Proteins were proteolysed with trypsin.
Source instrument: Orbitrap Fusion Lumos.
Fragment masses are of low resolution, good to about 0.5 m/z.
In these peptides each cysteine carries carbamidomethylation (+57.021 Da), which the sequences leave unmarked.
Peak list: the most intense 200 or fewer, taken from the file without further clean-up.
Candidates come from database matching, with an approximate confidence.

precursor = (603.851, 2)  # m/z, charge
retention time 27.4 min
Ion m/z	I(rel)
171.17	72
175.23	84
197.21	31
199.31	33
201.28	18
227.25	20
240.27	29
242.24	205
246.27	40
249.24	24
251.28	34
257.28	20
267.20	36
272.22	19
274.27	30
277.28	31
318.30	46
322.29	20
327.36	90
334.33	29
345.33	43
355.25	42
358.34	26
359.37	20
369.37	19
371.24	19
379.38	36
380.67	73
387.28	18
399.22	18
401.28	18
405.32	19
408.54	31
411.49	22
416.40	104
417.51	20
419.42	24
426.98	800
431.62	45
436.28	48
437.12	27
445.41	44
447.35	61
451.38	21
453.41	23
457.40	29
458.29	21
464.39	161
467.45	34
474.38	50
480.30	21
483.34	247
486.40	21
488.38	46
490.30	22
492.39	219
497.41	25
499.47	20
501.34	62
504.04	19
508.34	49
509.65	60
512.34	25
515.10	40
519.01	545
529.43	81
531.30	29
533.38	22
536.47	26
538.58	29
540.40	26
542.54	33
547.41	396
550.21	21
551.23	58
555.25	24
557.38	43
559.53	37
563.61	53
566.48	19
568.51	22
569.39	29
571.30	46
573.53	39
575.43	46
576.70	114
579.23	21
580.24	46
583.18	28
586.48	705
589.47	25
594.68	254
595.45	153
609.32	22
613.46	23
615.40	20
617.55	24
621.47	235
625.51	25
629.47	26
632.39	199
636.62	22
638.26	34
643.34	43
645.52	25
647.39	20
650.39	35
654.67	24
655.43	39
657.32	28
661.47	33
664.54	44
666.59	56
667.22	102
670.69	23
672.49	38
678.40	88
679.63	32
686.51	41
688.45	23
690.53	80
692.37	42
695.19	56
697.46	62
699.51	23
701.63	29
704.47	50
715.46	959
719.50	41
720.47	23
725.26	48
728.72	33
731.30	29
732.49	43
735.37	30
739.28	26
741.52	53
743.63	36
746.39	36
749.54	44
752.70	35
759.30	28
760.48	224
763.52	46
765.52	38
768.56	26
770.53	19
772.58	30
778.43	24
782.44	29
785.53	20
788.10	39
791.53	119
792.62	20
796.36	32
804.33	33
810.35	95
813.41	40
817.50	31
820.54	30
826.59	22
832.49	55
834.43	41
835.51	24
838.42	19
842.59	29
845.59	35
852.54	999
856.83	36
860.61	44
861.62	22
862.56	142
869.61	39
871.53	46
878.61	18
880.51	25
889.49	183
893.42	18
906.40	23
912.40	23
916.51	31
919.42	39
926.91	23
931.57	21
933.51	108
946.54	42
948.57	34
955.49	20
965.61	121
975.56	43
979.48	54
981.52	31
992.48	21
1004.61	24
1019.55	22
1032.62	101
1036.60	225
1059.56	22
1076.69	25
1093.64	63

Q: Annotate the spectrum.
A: 175.23 y1, 274.27 y2, 345.33 y3, 416.40 y4, 529.43 y5, 586.48 y6, 715.46 y7, 852.54 y8, 426.98 y8++, 965.61 y9, 483.34 y9++, 1036.60 y10, 519.01 y10++, 1093.64 y11, 547.41 y11++, 171.17 b2, 242.24 b3, 492.39 b5, 621.47 b6, 678.40 b7, 791.53 b8, 862.56 b9, 933.51 b10, 1032.62 b11, 697.46 y7-H2O, 327.36 a4, 464.39 a5, 417.51 y4 isotope, 792.62 b8 isotope

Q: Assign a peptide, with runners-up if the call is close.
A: LGALHEGIAAVR (99%)

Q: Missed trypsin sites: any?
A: No missed sites.

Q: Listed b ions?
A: b2, b3, b5, b6, b7, b8, b9, b10 and b11.

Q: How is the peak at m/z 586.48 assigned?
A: m/z 586.48, ion y6, the last 6 residues (GIAAVR), charge 1+.